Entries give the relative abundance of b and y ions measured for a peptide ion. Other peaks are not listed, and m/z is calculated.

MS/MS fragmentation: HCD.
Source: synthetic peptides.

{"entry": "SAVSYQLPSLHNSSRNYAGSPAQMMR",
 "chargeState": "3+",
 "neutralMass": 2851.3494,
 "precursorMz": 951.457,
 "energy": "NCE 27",
 "mz_array": [159.0764, 175.1190, 258.1448, 345.1768, 508.2402, 636.2956, 749.3828, 835.3803, 903.9098, 952.9661, 960.4518, 1003.9678, 1052.4941, 1109.0378, 1173.0656, 1254.5972, 1298.1132],
 "intensity_array": [85, 64, 106, 85, 43, 106, 106, 43, 85, 298, 21, 43, 1000, 213, 149, 106, 85],
 "annotation": ["b(2)", "y(1)", "b(3)", "b(4)", "b(5)", "y(5)", "b(7)", "y(15)^2+", "y(16)^2+", "b(17)^2+", "y(17)^2+", "y(18)^2+", "y(19)^2+", "y(20)^2+", "y(21)^2+", "y(22)^2+", "y(23)^2+"]}

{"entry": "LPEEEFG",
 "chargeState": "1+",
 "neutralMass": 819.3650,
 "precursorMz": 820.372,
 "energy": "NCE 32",
 "mz_array": [211.1441, 223.1077, 340.1867, 469.2293, 481.1929, 598.2719, 707.2883, 745.3403],
 "intensity_array": [970, 630, 810, 1000, 90, 1000, 830, 160],
 "annotation": ["b(2)", "y(2)", "b(3)", "b(4)", "y(4)", "b(5)", "y(6)", "b(6)"]}

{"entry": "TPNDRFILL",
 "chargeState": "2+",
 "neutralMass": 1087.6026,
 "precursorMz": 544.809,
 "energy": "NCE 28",
 "mz_array": [132.1019, 199.1077, 245.1860, 366.1772, 422.7192, 479.2613, 494.2847, 584.2787, 661.4396, 731.3471, 776.4665, 844.4312, 890.5094, 957.5153, 987.5622],
 "intensity_array": [200, 110, 600, 100, 360, 380, 700, 30, 50, 170, 60, 1000, 340, 340, 110],
 "annotation": ["y(1)", "b(2)", "y(2)", "b(6)^2+", "b(7)^2+", "b(8)^2+", "y(8)^2+", "b(5)", "y(5)", "b(6)", "y(6)", "b(7)", "y(7)", "b(8)", "y(8)"]}

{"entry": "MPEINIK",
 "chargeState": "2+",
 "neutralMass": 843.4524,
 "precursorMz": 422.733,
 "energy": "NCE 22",
 "mz_array": [147.1128, 229.1005, 357.2133, 358.1431, 374.2398, 487.3239, 616.3665, 698.3542, 713.4192],
 "intensity_array": [30, 30, 1000, 20, 20, 50, 180, 10, 950],
 "annotation": ["y(1)", "b(2)", "y(6)^2+", "b(3)", "y(3)", "y(4)", "y(5)", "b(6)", "y(6)"]}

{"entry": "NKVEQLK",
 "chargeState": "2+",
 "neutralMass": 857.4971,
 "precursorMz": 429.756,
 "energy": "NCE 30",
 "mz_array": [147.1128, 243.1452, 260.1969, 342.2136, 372.7343, 388.2554, 471.2562, 517.2980, 599.3148, 616.3665, 712.3988, 744.4614],
 "intensity_array": [240, 150, 130, 110, 220, 90, 30, 390, 60, 1000, 30, 140],
 "annotation": ["y(1)", "b(2)", "y(2)", "b(3)", "y(6)^2+", "y(3)", "b(4)", "y(4)", "b(5)", "y(5)", "b(6)", "y(6)"]}

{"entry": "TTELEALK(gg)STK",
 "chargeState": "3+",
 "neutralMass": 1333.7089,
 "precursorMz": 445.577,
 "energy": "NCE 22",
 "mz_array": [147.1128, 203.1026, 248.1605, 289.1689, 332.1452, 335.1925, 345.7109, 381.2294, 502.2928, 566.8140, 577.3304, 617.3379, 645.3090, 690.4145, 758.3931, 761.4516, 890.4942],
 "intensity_array": [270, 590, 120, 110, 120, 470, 220, 200, 240, 720, 1000, 540, 280, 310, 60, 360, 260],
 "annotation": ["y(1)", "b(2)", "y(2)", "y(4)^2+", "b(3)", "y(3)", "y(5)^2+", "y(6)^2+", "y(8)^2+", "y(9)^2+", "y(4)", "y(10)^2+", "b(6)", "y(5)", "b(7)", "y(6)", "y(7)"]}

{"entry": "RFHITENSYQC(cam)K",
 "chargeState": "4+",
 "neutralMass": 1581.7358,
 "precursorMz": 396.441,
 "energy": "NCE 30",
 "mz_array": [147.1128, 221.1215, 277.6635, 304.1768, 307.1435, 328.1874, 392.7086, 435.2020, 441.2357, 449.7301, 476.2188, 493.2462, 554.3198, 598.2654, 655.3674, 784.4100, 898.4530],
 "intensity_array": [459, 112, 153, 92, 408, 388, 428, 377, 1000, 561, 82, 122, 418, 122, 122, 235, 82],
 "annotation": ["y(1)", "b(3)^2+", "b(4)^2+", "b(2)", "y(2)", "b(5)^2+", "b(6)^2+", "y(3)", "b(3)", "b(7)^2+", "y(11)^3+", "b(8)^2+", "b(4)", "y(4)", "b(5)", "b(6)", "b(7)"]}

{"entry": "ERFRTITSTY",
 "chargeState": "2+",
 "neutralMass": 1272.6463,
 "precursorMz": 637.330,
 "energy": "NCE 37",
 "mz_array": [182.0812, 283.1288, 286.1510, 345.6877, 370.1609, 402.2298, 433.2194, 452.7536, 471.2086, 496.2696, 546.7935, 572.8091, 589.3205, 690.3682, 841.4414, 904.4999, 988.5098],
 "intensity_array": [1000, 760, 220, 150, 40, 80, 50, 90, 30, 230, 460, 670, 50, 20, 120, 40, 300],
 "annotation": ["y(1)", "y(2)", "b(2)", "b(5)^2+", "y(3)", "b(6)^2+", "b(3)", "b(7)^2+", "y(4)", "b(8)^2+", "b(9)^2+", "y(9)^2+", "b(4)", "b(5)", "y(7)", "b(7)", "y(8)"]}

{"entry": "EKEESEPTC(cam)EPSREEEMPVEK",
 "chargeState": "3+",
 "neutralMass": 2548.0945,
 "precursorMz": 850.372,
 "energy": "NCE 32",
 "mz_array": [147.1128, 258.1448, 276.1554, 375.2238, 387.1874, 415.1823, 472.2766, 516.2300, 603.3171, 665.8190, 732.3046, 810.3557, 860.8795, 861.4022, 909.4058, 973.9271, 1017.4432, 1039.4199, 1081.9645, 1137.4805, 1146.4857, 1219.4783, 1330.6307, 1619.7040],
 "intensity_array": [290, 610, 380, 80, 240, 70, 710, 60, 140, 170, 60, 80, 50, 60, 1000, 200, 390, 70, 220, 130, 350, 30, 130, 40],
 "annotation": ["y(1)", "b(2)", "y(2)", "y(3)", "b(3)", "b(7)^2+", "y(4)", "b(4)", "y(5)", "y(11)^2+", "b(6)", "y(13)^2+", "y(14)^2+", "y(7)", "y(15)^2+", "y(16)^2+", "y(17)^2+", "b(17)^2+", "y(18)^2+", "b(19)^2+", "y(19)^2+", "b(10)", "y(11)", "y(13)"]}

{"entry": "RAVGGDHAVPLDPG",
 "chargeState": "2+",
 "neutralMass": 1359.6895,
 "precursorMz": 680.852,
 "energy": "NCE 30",
 "mz_array": [173.0921, 288.1190, 347.1750, 382.6935, 432.2278, 480.7541, 498.2558, 537.2961, 556.2838, 594.8096, 597.3243, 693.3427, 764.3798, 863.4482, 1073.5851, 1188.6119],
 "intensity_array": [440, 270, 180, 510, 460, 60, 450, 60, 140, 530, 40, 50, 100, 1000, 50, 260],
 "annotation": ["y(2)", "y(3)", "b(7)^2+", "b(8)^2+", "b(9)^2+", "b(10)^2+", "y(5)", "b(11)^2+", "b(6)", "b(12)^2+", "y(6)", "b(7)", "b(8)", "b(9)", "b(11)", "b(12)"]}

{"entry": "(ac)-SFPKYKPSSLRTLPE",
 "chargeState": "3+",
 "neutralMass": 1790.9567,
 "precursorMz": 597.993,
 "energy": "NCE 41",
 "mz_array": [148.0604, 245.1132, 277.1183, 358.1973, 374.1711, 500.2771, 502.2660, 564.3246, 615.3461, 665.3293, 667.3668, 709.9037, 717.8906, 728.4301, 758.4301, 774.4327, 815.4622, 902.4942, 999.5469, 1127.6418, 1290.7052],
 "intensity_array": [40, 1000, 20, 20, 20, 40, 10, 40, 80, 60, 20, 40, 30, 110, 30, 30, 150, 220, 660, 90, 90],
 "annotation": ["y(1)", "y(2)", "b(2)", "y(3)", "b(3)", "y(9)^2+", "b(4)", "y(10)^2+", "y(5)", "b(5)", "b(11)^2+", "y(12)^2+", "b(12)^2+", "y(6)", "y(13)^2+", "b(13)^2+", "y(7)", "y(8)", "y(9)", "y(10)", "y(11)"]}